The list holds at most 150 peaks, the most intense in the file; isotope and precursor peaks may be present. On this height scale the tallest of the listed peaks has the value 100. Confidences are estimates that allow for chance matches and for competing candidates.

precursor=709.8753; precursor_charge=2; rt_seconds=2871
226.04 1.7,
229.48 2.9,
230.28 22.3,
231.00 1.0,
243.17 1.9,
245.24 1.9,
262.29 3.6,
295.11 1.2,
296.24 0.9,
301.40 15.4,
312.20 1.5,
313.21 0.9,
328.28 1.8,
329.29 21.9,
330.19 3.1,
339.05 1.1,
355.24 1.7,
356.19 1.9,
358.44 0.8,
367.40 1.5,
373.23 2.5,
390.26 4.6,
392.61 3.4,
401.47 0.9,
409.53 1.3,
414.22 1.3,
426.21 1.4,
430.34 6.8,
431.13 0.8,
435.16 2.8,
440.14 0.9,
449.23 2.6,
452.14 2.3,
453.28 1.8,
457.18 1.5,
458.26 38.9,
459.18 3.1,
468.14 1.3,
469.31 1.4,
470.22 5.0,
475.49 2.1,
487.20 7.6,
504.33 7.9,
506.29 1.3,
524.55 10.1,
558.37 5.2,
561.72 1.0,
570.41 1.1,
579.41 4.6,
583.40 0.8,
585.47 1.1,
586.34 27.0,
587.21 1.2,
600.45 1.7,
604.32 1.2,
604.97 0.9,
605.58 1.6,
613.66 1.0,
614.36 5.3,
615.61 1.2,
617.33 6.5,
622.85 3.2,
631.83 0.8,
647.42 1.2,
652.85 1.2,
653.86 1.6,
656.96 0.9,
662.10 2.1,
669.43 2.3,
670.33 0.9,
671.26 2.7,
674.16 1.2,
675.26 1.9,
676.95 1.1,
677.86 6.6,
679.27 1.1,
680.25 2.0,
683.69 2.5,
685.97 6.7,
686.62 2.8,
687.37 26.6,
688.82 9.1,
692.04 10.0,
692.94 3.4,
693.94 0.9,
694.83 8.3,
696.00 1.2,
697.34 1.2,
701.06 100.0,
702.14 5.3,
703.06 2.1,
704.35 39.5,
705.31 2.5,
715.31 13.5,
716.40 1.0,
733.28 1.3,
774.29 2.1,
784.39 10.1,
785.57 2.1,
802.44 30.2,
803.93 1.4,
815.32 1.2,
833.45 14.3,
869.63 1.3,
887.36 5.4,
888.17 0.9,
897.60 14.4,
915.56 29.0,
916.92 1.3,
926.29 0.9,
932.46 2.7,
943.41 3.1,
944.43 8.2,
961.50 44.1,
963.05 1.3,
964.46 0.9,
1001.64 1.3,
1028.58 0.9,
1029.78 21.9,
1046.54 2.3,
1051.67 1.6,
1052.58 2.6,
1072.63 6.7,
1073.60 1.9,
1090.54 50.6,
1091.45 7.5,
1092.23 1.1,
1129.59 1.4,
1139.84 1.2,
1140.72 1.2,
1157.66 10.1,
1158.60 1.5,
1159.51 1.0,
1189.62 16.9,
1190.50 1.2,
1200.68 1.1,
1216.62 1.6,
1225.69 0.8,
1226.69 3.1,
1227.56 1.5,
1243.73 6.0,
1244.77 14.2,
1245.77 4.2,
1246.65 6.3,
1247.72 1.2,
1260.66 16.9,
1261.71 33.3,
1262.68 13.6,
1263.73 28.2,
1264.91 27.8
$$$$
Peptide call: [TMT6plex]-VEQESINQSR - 0.99
Elemental formula: C55[13C]4H100N17[15N]O22
Theoretical neutral mass: 1417.7364 Da
Error: -0.3 ppm
Share of listed intensity explained: 58%
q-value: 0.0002
Source protein: AP-2 complex subunit alpha-1 (PAPYR_3269, A0ABQ8USV9)
Location: 350-359
Species: Paratrimastix pyriformis
Annotated peaks: 262.29: y2 | 301.40: a1 | 329.29: b1 | 373.23: y3-NH3 | 390.26: y3 | 430.34: a2 | 458.26: b2 | 459.18: b2 M+1 | 487.20: y4-NH3 | 504.33: y4 | 558.37: a3 | 586.34: b3 | 587.21: b3 M+1 | 617.33: y5 | 687.37: a4 or y6-NH3 | 701.06: precursor-H2O^2 | 704.35: y6 | 705.31: y6 M+1 | 715.31: b4 | 716.40: b4 M+1 | 784.39: b5-H2O | 785.57: b5-H2O M+1 | 802.44: b5 | 833.45: y7 | 897.60: b6-H2O | 915.56: b6 | 943.41: y8-H2O | 944.43: y8-NH3 | 961.50: y8 | 1090.54: y9 | 1091.45: y9 M+1 | 1157.66: b8 | 1158.60: b8 M+1 | 1226.69: b9-H2O | 1227.56: b9-H2O M+1 | 1244.77: b9 | 1245.77: b9 M+1

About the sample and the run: Origin (species): Paratrimastix pyriformis. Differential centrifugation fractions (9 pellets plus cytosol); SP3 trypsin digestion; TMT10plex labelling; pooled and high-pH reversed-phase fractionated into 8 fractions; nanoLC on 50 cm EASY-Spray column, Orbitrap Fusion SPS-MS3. The sample: material: cells; tmt channels: differential centrifugation subcellular fractions (LOPIT). Enzyme: trypsin. MS instrument: Orbitrap Fusion | fragmentation: CID. The fragment scans are low resolution (about ±0.5 m/z).